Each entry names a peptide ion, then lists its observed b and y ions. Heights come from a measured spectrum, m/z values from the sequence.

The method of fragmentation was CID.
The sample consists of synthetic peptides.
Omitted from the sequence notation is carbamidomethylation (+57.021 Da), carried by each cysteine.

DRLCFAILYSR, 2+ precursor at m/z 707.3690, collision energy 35
<peaks>
moz:272.135 h:10 assignment:b2+
moz:425.214 h:20 assignment:y3+
moz:538.298 h:50 assignment:y4+
moz:649.856 h:999 assignment:y10++
moz:651.382 h:60 assignment:y5+
moz:692.318 h:10 assignment:b5+
moz:722.420 h:50 assignment:y6+
moz:763.356 h:20 assignment:b6+
moz:869.488 h:60 assignment:y7+
moz:876.440 h:60 assignment:b7+
moz:989.524 h:70 assignment:b8+
moz:1029.519 h:60 assignment:y8+
moz:1142.603 h:70 assignment:y9+
moz:1152.587 h:30 assignment:b9+
moz:1239.619 h:30 assignment:b10+
</peaks>

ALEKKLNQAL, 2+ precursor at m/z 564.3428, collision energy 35
<peaks>
moz:185.128 h:370 assignment:b2+
moz:203.139 h:60 assignment:y2+
moz:285.684 h:30 assignment:b5++
moz:314.171 h:300 assignment:b3+
moz:331.198 h:80 assignment:y3+
moz:342.226 h:30 assignment:b6++
moz:399.248 h:100 assignment:b7++
moz:407.761 h:240 assignment:y7++
moz:442.266 h:60 assignment:b4+
moz:445.241 h:240 assignment:y4+
moz:463.277 h:999 assignment:b8++
moz:472.282 h:589 assignment:y8++
moz:498.795 h:689 assignment:b9++
moz:528.824 h:280 assignment:y9++
moz:570.361 h:60 assignment:b5+
moz:683.445 h:749 assignment:b6+
moz:686.420 h:470 assignment:y6+
moz:797.488 h:280 assignment:b7+
moz:814.515 h:619 assignment:y7+
moz:925.547 h:210 assignment:b8+
moz:943.557 h:480 assignment:y8+
moz:996.584 h:10 assignment:b9+
</peaks>

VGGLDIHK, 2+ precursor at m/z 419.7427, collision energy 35
<peaks>
moz:147.113 h:100 assignment:y1+
moz:157.097 h:130 assignment:b2+
moz:214.119 h:80 assignment:b3+
moz:284.172 h:60 assignment:y2+
moz:313.187 h:20 assignment:y5++
moz:327.203 h:40 assignment:b4+
moz:341.698 h:539 assignment:y6++
moz:370.208 h:999 assignment:y7++
moz:397.256 h:210 assignment:y3+
moz:442.230 h:120 assignment:b5+
moz:512.283 h:290 assignment:y4+
moz:555.314 h:30 assignment:b6+
moz:625.367 h:60 assignment:y5+
moz:682.388 h:460 assignment:y6+
moz:692.373 h:250 assignment:b7+
moz:739.410 h:659 assignment:y7+
</peaks>

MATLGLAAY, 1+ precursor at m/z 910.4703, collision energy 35
<peaks>
moz:437.239 h:17 assignment:y4+
moz:474.238 h:33 assignment:b5+
moz:494.261 h:100 assignment:y5+
moz:587.322 h:200 assignment:b6+
moz:607.345 h:83 assignment:y6+
moz:658.359 h:466 assignment:b7+
moz:708.393 h:100 assignment:y7+
moz:729.396 h:999 assignment:b8+
moz:779.430 h:33 assignment:y8+
</peaks>

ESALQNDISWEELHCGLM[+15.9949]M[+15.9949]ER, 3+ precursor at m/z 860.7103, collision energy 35
<peaks>
moz:356.162 h:10 assignment:y5++
moz:401.203 h:20 assignment:b4+
moz:529.262 h:10 assignment:b5+
moz:533.217 h:20 assignment:y8++
moz:589.759 h:20 assignment:y9++
moz:598.232 h:20 assignment:y4+
moz:654.281 h:40 assignment:y10++
moz:718.802 h:80 assignment:y11++
moz:758.332 h:10 assignment:b7+
moz:768.338 h:20 assignment:y6+
moz:811.842 h:110 assignment:y12++
moz:826.881 h:10 assignment:b14++
moz:911.900 h:180 assignment:y14++
moz:928.369 h:30 assignment:y7+
moz:969.413 h:240 assignment:y15++
moz:1026.435 h:999 assignment:y16++
moz:1065.427 h:20 assignment:y8+
moz:1090.464 h:609 assignment:y17++
moz:1147.006 h:170 assignment:y18++
moz:1182.525 h:80 assignment:y19++
</peaks>